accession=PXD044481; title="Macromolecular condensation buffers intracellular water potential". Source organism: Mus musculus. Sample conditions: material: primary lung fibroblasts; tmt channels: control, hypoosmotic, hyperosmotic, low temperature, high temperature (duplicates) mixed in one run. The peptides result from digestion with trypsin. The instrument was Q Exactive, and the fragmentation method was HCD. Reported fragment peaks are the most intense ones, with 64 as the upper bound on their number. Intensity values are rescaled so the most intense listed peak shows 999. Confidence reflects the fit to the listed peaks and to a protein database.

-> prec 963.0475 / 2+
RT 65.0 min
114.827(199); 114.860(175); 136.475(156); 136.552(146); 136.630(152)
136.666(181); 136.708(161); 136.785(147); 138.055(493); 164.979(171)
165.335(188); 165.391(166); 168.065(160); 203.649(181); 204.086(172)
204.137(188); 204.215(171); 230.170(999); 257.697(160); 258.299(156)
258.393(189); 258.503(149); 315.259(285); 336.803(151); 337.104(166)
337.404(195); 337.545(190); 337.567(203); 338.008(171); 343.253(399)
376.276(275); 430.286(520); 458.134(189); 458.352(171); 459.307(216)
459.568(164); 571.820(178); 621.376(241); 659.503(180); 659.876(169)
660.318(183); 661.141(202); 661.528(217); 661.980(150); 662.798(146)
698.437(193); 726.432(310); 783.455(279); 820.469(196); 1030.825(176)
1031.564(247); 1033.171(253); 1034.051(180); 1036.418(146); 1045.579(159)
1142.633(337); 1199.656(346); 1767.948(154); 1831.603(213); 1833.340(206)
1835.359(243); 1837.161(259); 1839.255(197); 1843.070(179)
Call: [+229.1629]-LSPAQGPPQAQSSAK[+229.1629]
Posterior probability: 0.99
PTMs: a TMT 6/10/11-plex tag on the N-terminus and a TMT 6/10/11-plex tag on K15; Formula: C78[13C]8H143N21[15N]2O26; Calculated mass: 1924.0784 Da; Error: +1.1 ppm; Explained intensity: 33%; Bonds covered: 8 of 14; Protein: WD repeat-containing protein 91 (Wdr91, Q7TMQ7); Taxon: Mus musculus; Precursor neutral mass: 1924.080 Da; Order taken from the database: P3-Q5, P8-Q9, A10-Q11, S12-A14
Fragment matches: 376.28 = y1 | 621.38 = y4 | 820.47 = y6 | 1045.58 = y8 | 1142.63 = y9 | 571.82 = y9++ | 1199.66 = y10 | 343.25 = b1 | 430.29 = b2 | 726.43 = b5 | 783.46 = b6 | 315.26 = a1 | 698.44 = a5 | 230.17 = cleaved tag